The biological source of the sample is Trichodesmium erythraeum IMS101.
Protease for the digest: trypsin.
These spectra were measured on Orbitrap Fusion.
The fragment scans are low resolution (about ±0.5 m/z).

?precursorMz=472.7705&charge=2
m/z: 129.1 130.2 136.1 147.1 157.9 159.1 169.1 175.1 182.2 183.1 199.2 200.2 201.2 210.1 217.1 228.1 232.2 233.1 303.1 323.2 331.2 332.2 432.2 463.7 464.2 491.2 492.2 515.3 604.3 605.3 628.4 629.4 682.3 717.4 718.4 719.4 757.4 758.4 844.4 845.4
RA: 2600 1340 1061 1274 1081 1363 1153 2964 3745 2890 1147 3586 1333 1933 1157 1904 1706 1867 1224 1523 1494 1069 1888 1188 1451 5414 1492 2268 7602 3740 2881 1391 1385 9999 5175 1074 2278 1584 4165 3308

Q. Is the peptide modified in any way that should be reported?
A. Yes. On the peptide: carbamidomethylation on C5.

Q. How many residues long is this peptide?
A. Length: 8 residues.

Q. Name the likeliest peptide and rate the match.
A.
#1 QVILC[Carbamidomethyl]VGR, 99%

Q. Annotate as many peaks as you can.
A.
- 175.1: y1
- 200.2: a2
- 210.1: b2-18
- 228.1: b2
- 232.2: y2
- 323.2: b3-18
- 331.2: y3
- 463.7: p-18^2+
- 491.2: y4
- 492.2: y4 isotope
- 604.3: y5
- 605.3: y5 isotope
- 717.4: y6
- 718.4: y6 isotope

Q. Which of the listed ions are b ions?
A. b2.

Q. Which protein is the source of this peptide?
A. Glycosyl transferase, group 1 (Tery_3818, Q10Y12), residues 195 to 202.